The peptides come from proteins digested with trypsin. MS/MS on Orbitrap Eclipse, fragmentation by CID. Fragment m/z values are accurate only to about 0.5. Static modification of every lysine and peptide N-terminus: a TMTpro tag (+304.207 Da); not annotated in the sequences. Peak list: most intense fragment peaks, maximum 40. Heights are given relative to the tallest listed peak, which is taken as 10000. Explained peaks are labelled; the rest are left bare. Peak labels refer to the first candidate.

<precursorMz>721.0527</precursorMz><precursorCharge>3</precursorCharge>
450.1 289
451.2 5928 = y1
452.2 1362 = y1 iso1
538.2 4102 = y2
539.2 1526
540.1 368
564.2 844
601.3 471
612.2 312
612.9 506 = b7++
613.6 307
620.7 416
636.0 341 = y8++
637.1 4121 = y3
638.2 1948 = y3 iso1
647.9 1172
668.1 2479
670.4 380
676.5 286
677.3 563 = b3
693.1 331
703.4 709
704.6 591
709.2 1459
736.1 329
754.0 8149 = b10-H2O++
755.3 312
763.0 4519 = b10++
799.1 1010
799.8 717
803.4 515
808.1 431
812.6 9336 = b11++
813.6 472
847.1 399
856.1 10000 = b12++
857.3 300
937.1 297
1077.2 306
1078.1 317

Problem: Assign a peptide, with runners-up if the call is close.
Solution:
* ENEVDWFNSVVSK [0.99]